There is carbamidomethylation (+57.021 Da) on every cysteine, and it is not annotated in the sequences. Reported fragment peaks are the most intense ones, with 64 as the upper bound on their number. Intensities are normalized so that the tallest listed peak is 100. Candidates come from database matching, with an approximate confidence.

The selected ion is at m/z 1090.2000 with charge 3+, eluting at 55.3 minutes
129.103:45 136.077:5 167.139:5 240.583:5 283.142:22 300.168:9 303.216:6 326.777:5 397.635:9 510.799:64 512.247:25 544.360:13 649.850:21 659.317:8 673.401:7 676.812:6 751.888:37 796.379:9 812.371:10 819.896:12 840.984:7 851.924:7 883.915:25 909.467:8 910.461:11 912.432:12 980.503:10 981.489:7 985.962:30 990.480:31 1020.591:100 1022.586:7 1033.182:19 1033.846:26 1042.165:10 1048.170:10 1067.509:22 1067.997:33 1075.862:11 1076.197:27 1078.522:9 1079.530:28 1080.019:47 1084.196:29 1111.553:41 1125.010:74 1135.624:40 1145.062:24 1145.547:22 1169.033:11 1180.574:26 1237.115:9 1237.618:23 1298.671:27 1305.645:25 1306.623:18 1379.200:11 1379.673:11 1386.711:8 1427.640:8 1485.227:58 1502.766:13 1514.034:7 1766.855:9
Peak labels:
  129.103 y1-H2O
  136.077 imm(Y)
  283.142 b3-NH3
  300.168 b3
  303.216 y2
  510.799 y8(2+)
  512.247 b5
  544.360 y4
  649.850 y10(2+)
  659.317 b6
  673.401 y5
  751.888 y12(2+)
  796.379 b7
  851.924 y14(2+)
  883.915 b16(2+)
  909.467 b8
  912.432 b17(2+)
  980.503 b9
  985.962 b18(2+)
  990.480 y25(3+)
  1020.591 y8
  1033.182 y26(3+)
  1067.509 b19(2+)
  1079.530 y18(2+)
  1084.196 parent-H2O(3+)
  1111.553 b10
  1125.010 b20(2+)
  1135.624 y9
  1145.062 y19(2+)
  1180.574 y20(2+)
  1237.115 y21(2+)
  1237.618 y21(2+)+i
  1298.671 y10
  1305.645 y22(2+)
  1379.200 y23(2+)
  1485.227 y25(2+)
  1502.766 y12
  1766.855 b16
Putative peptide: GNKPDFHLAMPTEQAEGFYN(+0.98)SFLEQLRK [0.99]
PTMs: deamidation on N20; Formula: C147H218N38O45S; Calculated monoisotopic mass: 3267.5659 Da; Precursor mass error: +3.8 ppm; Bond coverage: 17 of 27; Protein: D-aminoacyl-tRNA deacylase 1 (DTD1, Q8TEA8); Taxon: Homo sapiens

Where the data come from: The analysed material came from Homo sapiens. Proteins were proteolysed with trypsin. Precursor fragmentation: HCD.